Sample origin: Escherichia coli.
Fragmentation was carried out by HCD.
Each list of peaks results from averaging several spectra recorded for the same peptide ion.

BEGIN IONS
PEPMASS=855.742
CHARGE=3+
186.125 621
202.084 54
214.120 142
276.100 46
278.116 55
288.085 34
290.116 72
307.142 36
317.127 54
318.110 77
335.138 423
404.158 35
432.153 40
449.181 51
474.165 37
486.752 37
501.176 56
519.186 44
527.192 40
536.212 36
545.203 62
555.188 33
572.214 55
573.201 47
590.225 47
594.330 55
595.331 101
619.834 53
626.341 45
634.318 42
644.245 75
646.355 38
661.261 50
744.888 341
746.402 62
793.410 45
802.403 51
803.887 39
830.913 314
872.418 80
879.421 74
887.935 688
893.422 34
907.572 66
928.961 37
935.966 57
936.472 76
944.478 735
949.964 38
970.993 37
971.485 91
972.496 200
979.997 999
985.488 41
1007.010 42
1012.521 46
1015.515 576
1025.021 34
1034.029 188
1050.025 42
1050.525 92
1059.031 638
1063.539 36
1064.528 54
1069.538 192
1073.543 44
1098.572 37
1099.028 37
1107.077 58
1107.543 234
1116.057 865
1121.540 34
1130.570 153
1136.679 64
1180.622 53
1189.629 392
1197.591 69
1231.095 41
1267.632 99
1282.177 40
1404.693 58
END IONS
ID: NGYNSAALNGDMNQALREQTLER [0.99]
Modified residues: none; Elemental formula: C104H169N35O39S; Explained intensity: 64%; Bonds covered: 11 of 22; Source protein: ATP-dependent RNA helicase DeaD (deaD, P0A9P6); Species: Escherichia coli; Stretches of unproven order: N1-G2, M12-E18, Q19-R23
Fragment matches: 646.355 (y5) | 744.888 (y12²⁺) | 802.403 (y13²⁺ +D) | 830.913 (y14²⁺ +G) | 887.935 (y15²⁺ +N) | 944.478 (y16²⁺ +L) | 979.997 (y17²⁺ +A) | 1015.515 (y18²⁺ +A) | 1059.031 (y19²⁺ +S) | 1116.057 (y20²⁺ +N) | 1197.591 (y21²⁺ +Y) | 335.138 (b3 +NGY) | 449.181 (b4 +N) | 536.212 (b5 +S) | 879.421 (y15-NH3²⁺) | 935.966 (y16-NH3²⁺) | 970.993 (y17-H2O²⁺) | 971.485 (y17-NH3²⁺) | 1007.010 (y18-NH3²⁺) | 1050.025 (y19-H2O²⁺) | 1050.525 (y19-NH3²⁺) | 1107.543 (y20-NH3²⁺) | 317.127 (b3-H2O) | 318.110 (b3-NH3) | 432.153 (b4-NH3) | 519.186 (b5-NH3) | 590.225 (b6-NH3) | 661.261 (b7-NH3) | 307.142 (a3) | 202.084 (internal-NS) | 278.116 (internal-YN) | 936.472 (y16-NH3²⁺ isotope)